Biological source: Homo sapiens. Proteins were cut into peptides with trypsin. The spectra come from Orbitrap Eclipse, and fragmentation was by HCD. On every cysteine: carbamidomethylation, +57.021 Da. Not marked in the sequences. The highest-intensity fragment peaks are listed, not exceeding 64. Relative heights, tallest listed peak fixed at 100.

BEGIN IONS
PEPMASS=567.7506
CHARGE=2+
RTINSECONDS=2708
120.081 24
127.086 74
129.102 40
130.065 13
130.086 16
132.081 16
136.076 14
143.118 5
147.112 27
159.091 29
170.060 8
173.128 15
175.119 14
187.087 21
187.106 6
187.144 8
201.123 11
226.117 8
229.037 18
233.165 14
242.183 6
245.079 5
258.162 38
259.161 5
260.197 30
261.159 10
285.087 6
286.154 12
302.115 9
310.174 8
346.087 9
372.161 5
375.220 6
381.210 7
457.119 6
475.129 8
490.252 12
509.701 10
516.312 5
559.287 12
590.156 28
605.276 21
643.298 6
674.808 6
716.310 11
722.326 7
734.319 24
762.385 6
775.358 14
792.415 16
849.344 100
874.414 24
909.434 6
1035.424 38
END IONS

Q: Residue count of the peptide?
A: It contains 9 residues.

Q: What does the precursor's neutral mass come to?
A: The m/z less the proton mass (1.00728), all multiplied by 2, is 1133.487 Da.

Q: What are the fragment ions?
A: [(849.344, "y7"), (129.102, "y1-18"), (1035.424, "y8"), (258.162, "a2"), (260.197, "y2"), (159.091, "imm W"), (147.112, "y1"), (734.319, "y6"), (605.276, "y5"), (130.086, "y1-17"), (286.154, "b2"), (490.252, "y4"), (716.310, "y6-18"), (509.701, "y8-17^2+"), (346.087, "internal DDD"), (302.115, "internal WD"), (475.129, "internal DEDD"), (375.220, "y3"), (242.183, "y2-18")]

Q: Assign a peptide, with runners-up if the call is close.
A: VWDEDDDIK (almost certain, 99%)